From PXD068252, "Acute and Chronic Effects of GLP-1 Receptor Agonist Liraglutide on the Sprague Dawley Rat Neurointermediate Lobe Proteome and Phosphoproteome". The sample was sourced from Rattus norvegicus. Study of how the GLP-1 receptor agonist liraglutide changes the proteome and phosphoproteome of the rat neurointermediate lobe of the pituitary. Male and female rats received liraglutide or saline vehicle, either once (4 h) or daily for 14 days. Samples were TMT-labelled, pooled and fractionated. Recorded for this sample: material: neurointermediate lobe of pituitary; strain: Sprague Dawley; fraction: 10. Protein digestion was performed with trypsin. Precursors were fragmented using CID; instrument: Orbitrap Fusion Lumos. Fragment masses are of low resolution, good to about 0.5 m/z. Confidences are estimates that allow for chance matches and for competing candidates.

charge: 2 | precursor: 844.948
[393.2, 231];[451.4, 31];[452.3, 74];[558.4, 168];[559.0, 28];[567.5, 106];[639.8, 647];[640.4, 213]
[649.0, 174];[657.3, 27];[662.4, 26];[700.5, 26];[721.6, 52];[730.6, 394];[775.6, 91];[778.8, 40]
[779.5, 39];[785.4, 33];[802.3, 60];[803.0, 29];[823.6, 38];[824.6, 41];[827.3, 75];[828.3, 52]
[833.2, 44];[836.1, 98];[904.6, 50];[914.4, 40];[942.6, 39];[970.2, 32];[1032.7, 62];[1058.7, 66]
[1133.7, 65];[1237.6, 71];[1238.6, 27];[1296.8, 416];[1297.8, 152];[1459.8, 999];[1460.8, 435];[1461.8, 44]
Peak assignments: 393.2 is y3+ +YPN | 657.3 is y5+ +TY | 785.4 is y6+ +Q | 914.4 is y7+ +E | 1237.6 is y10+ +PLI | 452.3 is b1+ +[+304.2071]-F | 662.4 is b3+ +PL | 775.6 is b4+ +I | 904.6 is b5+ +E | 1032.7 is b6+ +Q | 1133.7 is b7+ +T | 1296.8 is b8+ +Y | 1459.8 is b9+ +Y | 640.4 is y5-NH3+ | 836.1 is prec-H2O++ | 1238.6 is y10+ isotope | 1297.8 is b8+ isotope | 1460.8 is b9+ isotope
Potential peptides: {"[+304.2071]-FPLIEQTYYPN": "firm"}
PTMs: a TMTpro tag on the N-terminus
Elemental formula: C75[13C]7H118N14[15N]2O22
Share of listed intensity explained: 58%
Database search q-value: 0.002
From protein: Synapsin-2 (Syn2, Q63537)
Location: 245-255
Protein's organism: Rattus norvegicus
Precursor neutral mass: 1687.881 Da
Order taken from the database: P2-L3, P10-N11